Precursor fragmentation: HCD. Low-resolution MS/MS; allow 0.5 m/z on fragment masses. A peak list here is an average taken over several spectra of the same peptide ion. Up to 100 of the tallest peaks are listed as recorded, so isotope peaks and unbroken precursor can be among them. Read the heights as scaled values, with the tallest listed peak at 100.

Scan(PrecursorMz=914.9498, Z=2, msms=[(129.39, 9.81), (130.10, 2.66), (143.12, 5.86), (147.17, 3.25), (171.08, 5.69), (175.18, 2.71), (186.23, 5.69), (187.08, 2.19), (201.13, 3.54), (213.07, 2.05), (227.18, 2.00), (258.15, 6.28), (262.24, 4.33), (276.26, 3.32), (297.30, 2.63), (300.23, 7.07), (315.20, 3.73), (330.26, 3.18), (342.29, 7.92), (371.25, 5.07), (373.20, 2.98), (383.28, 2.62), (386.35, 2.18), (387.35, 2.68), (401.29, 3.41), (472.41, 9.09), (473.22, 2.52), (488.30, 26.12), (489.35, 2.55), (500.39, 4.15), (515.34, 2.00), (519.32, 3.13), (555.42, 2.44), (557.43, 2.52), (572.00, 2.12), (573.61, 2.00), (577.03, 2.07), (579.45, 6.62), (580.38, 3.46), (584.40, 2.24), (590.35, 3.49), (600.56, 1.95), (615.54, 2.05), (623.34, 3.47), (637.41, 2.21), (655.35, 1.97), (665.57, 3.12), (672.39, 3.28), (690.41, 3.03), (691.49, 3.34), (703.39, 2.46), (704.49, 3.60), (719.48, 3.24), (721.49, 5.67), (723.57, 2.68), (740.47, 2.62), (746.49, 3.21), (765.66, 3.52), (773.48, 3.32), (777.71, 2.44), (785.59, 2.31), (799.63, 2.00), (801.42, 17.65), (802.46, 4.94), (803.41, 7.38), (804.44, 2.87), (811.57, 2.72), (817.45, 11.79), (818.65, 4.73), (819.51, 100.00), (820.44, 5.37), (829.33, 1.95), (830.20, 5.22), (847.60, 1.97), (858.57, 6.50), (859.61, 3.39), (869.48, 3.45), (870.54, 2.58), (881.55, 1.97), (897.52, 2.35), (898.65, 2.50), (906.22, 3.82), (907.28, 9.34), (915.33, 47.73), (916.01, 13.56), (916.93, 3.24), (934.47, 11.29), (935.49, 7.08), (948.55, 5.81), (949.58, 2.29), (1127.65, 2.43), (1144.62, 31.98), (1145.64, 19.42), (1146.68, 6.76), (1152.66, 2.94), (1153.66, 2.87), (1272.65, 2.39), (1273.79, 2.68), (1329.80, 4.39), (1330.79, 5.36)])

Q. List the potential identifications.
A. AVEAEGKPVTQEANEEK
How sure: firm

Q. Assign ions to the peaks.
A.
- 147.17: y1
- 276.26: y2
- 519.32: y4
- 590.35: y5
- 719.48: y6
- 847.60: y7
- 948.55: y8
- 1144.62: y10
- 1272.65: y11
- 1329.80: y12
- 171.08: b2
- 300.23: b3
- 371.25: b4
- 500.39: b5
- 557.43: b6
- 881.55: b9
- 129.39: y1-H2O
- 130.10: y1-NH3
- 829.33: y7-H2O
- 1127.65: y10-NH3
- 143.12: a2
- 472.41: a5
- 949.58: y8 iso1
- 1145.64: y10 iso1

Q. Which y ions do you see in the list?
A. y1, y2, y4, y5, y6, y7, y8, y10, y11 and y12.

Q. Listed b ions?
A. b2, b3, b4, b5, b6 and b9.

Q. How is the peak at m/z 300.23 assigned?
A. The ion observed at m/z 300.23 is b3. It represents the first 3 residues (AVE), charge 1+.